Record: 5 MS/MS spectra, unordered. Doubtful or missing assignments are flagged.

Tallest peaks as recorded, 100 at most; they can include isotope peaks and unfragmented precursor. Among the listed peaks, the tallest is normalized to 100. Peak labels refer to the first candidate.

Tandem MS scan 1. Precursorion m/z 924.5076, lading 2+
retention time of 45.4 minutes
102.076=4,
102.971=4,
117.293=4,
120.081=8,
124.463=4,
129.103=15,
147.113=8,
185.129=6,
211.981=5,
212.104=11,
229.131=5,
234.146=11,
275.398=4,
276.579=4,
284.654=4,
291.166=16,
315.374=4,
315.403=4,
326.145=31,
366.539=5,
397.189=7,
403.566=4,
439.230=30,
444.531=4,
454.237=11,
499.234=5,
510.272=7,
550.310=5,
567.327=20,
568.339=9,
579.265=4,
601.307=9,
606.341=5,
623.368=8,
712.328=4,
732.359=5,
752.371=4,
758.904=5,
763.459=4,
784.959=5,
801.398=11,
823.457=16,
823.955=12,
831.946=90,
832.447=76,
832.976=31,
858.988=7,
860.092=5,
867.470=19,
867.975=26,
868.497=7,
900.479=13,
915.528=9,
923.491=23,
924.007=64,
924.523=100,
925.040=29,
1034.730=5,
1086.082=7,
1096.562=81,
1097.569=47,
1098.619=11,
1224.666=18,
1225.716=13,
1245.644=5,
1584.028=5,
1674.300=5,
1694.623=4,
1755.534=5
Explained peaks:
147.113	y1
234.146	y2
291.166	y3
454.237	y4
601.307	y5
1096.562	y10
1224.666	y11
831.946	y15++
867.470	y16++
185.129	b2
510.272	b5
129.103	y1-H2O
712.328	y6-H2O
924.007	precursor++
212.104	PN internal
326.145	PNN internal
439.230	PNNL internal
567.327	PNNLK internal
120.081	imm(F)
832.447	y15++ isotope
867.975	y16++ isotope
1097.569	y10 isotope
Possible identities:
1) LAPNNLKPVVAEFYGSK as its M+1 isotope (good, 90%)
Calculated monoisotopic mass: 1845.9989 Da
Matched intensity: 58%
Cleavages seen: 10 of 16
Protein match: Serotransferrin (TF, P02787)
Protein's organism: Homo sapiens
Neutral mass: 1847.001 Da (M+1 peak)

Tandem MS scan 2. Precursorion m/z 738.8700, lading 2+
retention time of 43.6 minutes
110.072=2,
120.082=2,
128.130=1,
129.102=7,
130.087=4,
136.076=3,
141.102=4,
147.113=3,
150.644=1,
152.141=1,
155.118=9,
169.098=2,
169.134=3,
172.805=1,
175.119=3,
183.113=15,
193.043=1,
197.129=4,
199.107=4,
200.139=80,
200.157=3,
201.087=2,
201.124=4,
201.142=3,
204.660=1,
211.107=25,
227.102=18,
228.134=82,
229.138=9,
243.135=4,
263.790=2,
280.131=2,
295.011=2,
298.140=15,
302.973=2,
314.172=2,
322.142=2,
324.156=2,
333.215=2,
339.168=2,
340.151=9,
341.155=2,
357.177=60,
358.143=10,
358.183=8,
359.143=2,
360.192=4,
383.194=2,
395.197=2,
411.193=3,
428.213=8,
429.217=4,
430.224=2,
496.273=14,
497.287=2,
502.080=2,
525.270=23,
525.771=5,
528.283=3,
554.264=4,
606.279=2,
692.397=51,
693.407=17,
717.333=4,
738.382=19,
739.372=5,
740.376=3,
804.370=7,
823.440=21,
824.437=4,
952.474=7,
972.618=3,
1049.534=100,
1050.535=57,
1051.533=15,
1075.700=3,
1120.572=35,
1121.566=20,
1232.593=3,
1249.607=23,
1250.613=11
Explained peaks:
147.113	y1
333.215	y3
496.273	y4
692.397	y6
823.440	y7
952.474	y8
1049.534	y9
1120.572	y10
1249.607	y11
228.134	b2
357.177	b3
428.213	b4
525.270	b5
129.102	y1-H2O
130.087	y1-NH3
1232.593	y11-NH3
211.107	b2-NH3
339.168	b3-H2O
340.151	b3-NH3
411.193	b4-NH3
200.139	a2
141.102	AP-CO internal
169.098	AP internal
169.134	PV-CO internal
197.129	PV internal
199.107	PE-CO internal
201.087	EA internal
227.102	PE internal
243.135	LE internal
280.131	EAP-H2O internal
298.140	EAP internal
314.172	LEA internal
358.143	PEM internal
360.192	PVY internal
554.264	PEMPV internal
136.076	imm(Y)
229.138	b2 isotope
341.155	b3-NH3 isotope
358.183	b3 isotope
359.143	PEM internal isotope
429.217	b4 isotope
430.224	b4 2nd isotope
693.407	y6 isotope
824.437	y7 isotope
1050.535	y9 isotope
1051.533	y9 2nd isotope
1121.566	y10 isotope
1250.613	y11 isotope
Possible identities:
1) NLEAPEMPVYSVK (firm, 99%)
Calculated monoisotopic mass: 1475.7330 Da
Matched intensity: 87%
Cleavages seen: 9 of 12
Protein match: Dynein axonemal assembly factor 10 (DNAAF10, Q96MX6)
Protein's organism: Homo sapiens
Neutral mass: 1475.725 Da

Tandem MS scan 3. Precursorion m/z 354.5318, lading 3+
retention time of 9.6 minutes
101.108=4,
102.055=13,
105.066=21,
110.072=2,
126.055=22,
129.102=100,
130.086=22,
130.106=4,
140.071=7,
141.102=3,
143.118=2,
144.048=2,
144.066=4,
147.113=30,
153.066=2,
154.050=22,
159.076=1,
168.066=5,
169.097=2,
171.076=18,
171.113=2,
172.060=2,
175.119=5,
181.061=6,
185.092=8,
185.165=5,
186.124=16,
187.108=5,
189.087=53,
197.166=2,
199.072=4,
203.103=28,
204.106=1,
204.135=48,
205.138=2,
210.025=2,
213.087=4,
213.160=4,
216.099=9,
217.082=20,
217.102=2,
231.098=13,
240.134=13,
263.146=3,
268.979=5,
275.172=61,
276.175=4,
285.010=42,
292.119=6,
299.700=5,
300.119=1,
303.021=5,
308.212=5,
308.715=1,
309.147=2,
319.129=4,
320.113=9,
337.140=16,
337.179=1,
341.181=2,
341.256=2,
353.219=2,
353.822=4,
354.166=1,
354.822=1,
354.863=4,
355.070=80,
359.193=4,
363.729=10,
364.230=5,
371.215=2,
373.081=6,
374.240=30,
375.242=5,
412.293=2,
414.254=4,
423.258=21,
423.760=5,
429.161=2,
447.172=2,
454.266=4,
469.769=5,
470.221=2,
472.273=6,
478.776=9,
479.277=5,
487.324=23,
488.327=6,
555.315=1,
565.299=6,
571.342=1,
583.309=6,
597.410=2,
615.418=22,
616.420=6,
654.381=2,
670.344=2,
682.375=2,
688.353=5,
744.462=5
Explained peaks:
147.113	y1
204.135	y2
275.172	y3
374.240	y4
487.324	y5
615.418	y6
308.212	y6++
744.462	y7
423.258	y8++
217.082	b2
447.172	b4
688.353	b6
129.102	y1-H2O
130.086	y1-NH3
186.124	y2-H2O
187.108	y2-NH3
299.700	y6-NH3++
363.729	y7-H2O++
414.254	y8-H2O++
478.776	y9-H2O++
199.072	b2-H2O
300.119	b3-H2O
429.161	b4-H2O
670.344	b6-H2O
189.087	a2
143.118	VA-CO internal
171.113	VA internal
185.165	LV-CO internal
203.103	Q[Deamidated]T-CO internal
213.087	Q[Deamidated]T-H2O internal
213.160	LV internal
231.098	Q[Deamidated]T internal
341.181	TEK-H2O internal
341.256	KLV internal
359.193	TEK internal
412.293	KLVA internal
472.273	TEKL internal
101.108	imm(K)
102.055	imm(E)
130.106	y1-H2O isotope
204.106	Q[Deamidated]T-CO internal isotope
205.138	y2 isotope
276.175	y3 isotope
308.715	y6++ isotope
364.230	y7-H2O++ isotope
375.242	y4 isotope
423.760	y8++ isotope
479.277	y9-H2O++ isotope
488.327	y5 isotope
616.420	y6 isotope
Possible identities:
1) SQ[Deamidated]TEKLVAGK (firm, 99%)
Calculated monoisotopic mass: 1060.5764 Da
Matched intensity: 63%
Cleavages seen: 8 of 9
Protein match: Semenogelin-1 (SEMG1, P04279)
Protein's organism: Homo sapiens
Neutral mass: 1060.574 Da

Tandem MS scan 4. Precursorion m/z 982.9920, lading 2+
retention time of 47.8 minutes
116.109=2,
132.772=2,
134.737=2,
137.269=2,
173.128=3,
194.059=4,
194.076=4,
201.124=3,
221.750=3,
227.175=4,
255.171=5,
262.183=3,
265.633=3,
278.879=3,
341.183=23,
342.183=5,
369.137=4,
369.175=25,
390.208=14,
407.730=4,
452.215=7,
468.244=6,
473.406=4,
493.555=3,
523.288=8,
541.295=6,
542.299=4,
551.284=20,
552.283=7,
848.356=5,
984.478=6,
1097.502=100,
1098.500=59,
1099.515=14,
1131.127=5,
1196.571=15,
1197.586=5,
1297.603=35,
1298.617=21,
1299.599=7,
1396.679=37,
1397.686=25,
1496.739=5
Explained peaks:
1097.502	y10
1196.571	y11
1297.603	y12
1396.679	y13
551.284	b5-H2O
173.128	VT-CO internal
201.124	VT internal
552.283	b5-H2O isotope
1098.500	y10 isotope
1298.617	y12 isotope
1397.686	y13 isotope
Possible identities:
1) [Acetyl]-NKGVQVTVYPDSSGTKDK (tentative, 60%)
2) something unlisted (tentative, 40%)
Neutral mass: 1963.969 Da

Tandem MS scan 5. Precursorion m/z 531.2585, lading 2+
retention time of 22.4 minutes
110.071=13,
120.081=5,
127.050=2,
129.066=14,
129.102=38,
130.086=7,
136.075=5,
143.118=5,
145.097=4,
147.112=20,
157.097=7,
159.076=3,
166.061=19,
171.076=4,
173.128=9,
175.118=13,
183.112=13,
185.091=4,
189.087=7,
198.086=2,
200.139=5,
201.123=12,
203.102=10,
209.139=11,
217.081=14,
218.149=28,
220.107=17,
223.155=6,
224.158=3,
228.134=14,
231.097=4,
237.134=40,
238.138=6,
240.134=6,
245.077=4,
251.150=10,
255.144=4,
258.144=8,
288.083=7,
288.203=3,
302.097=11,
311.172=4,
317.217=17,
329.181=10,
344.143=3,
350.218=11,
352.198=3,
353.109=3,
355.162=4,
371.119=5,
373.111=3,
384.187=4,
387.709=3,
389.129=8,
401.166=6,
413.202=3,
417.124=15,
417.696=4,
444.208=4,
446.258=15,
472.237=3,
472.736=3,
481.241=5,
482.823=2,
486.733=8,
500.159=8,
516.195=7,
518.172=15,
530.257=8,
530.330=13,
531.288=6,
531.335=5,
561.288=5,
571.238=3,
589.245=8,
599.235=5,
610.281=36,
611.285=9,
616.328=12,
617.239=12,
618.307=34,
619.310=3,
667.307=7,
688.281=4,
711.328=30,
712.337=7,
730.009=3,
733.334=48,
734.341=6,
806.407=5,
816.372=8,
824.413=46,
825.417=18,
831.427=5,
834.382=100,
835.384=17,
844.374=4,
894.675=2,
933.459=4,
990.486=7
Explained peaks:
147.112	y1
218.149	y2
317.217	y3
446.258	y4
561.288	y5
618.307	y6
733.334	y7
834.382	y8
417.696	y8++
933.459	y9
129.066	b2
228.134	b3
329.181	b4
444.208	b5
844.374	b9
129.102	y1-H2O
130.086	y1-NH3
201.123	y2-NH3
816.372	y8-H2O
486.733	y10-H2O++
311.172	b4-H2O
599.235	b7-NH3
200.139	a3
240.134	GVT-H2O internal
258.144	GVT internal
288.083	DGN[Deamidated] internal
302.097	GN[Deamidated]E internal
344.143	N[Deamidated]EV internal
389.129	TDGN[Deamidated] internal
401.166	GN[Deamidated]EV internal
417.124	DGN[Deamidated]E internal
619.310	y6 isotope
734.341	y7 isotope
835.384	y8 isotope
Possible identities:
1) AGVTDGN[Deamidated]EVAK (firm, 99%)
Calculated monoisotopic mass: 1060.5037 Da
Matched intensity: 46%
Cleavages seen: 9 of 10
Protein match: Adenosine 5'-monophosphoramidase HINT2 (HINT2, Q9BX68)
Protein's organism: Homo sapiens
Neutral mass: 1060.502 Da

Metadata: Organism: Homo sapiens. Acquired with HCD fragmentation.